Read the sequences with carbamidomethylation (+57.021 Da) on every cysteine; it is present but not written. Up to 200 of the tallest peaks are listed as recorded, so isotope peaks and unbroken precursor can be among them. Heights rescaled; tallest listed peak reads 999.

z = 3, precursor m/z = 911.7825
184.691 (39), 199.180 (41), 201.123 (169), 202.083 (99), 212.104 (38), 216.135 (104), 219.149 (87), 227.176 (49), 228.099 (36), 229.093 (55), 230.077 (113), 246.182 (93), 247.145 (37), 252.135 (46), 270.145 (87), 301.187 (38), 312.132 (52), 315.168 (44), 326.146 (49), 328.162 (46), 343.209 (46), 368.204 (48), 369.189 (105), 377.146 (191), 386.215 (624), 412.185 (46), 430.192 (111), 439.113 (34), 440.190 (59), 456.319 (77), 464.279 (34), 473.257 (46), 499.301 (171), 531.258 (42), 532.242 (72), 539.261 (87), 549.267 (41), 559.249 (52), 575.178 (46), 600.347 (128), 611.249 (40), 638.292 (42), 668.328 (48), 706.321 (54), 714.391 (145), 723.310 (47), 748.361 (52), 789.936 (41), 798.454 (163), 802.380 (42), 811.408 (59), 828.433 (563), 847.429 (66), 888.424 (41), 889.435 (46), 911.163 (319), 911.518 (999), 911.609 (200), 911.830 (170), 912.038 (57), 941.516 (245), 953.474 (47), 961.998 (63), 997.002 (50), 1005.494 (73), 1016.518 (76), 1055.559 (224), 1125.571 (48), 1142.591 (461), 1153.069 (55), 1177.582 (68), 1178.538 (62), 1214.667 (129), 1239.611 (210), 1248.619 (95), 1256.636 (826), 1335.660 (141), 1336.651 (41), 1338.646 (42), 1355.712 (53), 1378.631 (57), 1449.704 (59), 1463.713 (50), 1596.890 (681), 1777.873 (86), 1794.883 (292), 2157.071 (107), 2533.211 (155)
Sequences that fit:
1. SINDFFSKPNNNVNSNINNTLPNR, very high, 99%
Modified residues: none
Molecular formula: C116H181N37O40
Error: -0.4 ppm
Share of listed intensity explained: 55%
Backbone bonds with an ion: 16 of 23
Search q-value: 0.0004
Protein: Assembly-complementing factor 4 (ACF4, P47129)
Location: 165-188
Protein's organism: Saccharomyces cerevisiae
Order not fixed by the main ion series: S1-I2, F6-S7, P9-N12, P22-R24
Labelled peaks:
| m/z | ion |
|---|---|
| 201.123 | b2 |
| 202.083 | internal NS |
| 212.104 | internal PN |
| 216.135 | internal SK |
| 229.093 | internal NN |
| 230.077 | internal ND |
| 315.168 | b3 |
| 326.146 | internal PNN |
| 328.162 | internal NNV |
| 368.204 | y3-H2O |
| 369.189 | y3-NH3 |
| 377.146 | internal NDF |
| 386.215 | y3 |
| 412.185 | b4-H2O |
| 430.192 | b4 |
| 440.190 | internal PNNN |
| 499.301 | y4 |
| 539.261 | internal PNNNV |
| 559.249 | b5-H2O |
| 600.347 | y5 |
| 706.321 | b6-H2O |
| 714.391 | y6 |
| 811.408 | y7-NH3 |
| 828.433 | y7 |
| 889.435 | y16-NH3^2 |
| 941.516 | y8 |
| 961.998 | y17^2 |
| 997.002 | y18-NH3^2 |
| 1055.559 | y9 |
| 1125.571 | y10-NH3 |
| 1142.591 | y10 |
| 1239.611 | y11-NH3 |
| 1256.636 | y11 |
| 1355.712 | y12 |
| 1378.631 | b12 |
| 1777.873 | y16-NH3 |
| 1794.883 | y16 |
| 2157.071 | y19 |
| 2533.211 | y22 |

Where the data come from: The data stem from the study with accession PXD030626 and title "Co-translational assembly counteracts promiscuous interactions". The sample was obtained from Saccharomyces cerevisiae. Sample details: material: affinity pull-down eluate. Digest: trypsin. Acquired on Orbitrap Fusion Lumos. These are deconvoluted peaks, so an ion of higher charge, the precursor included, can appear at its 1+ m/z.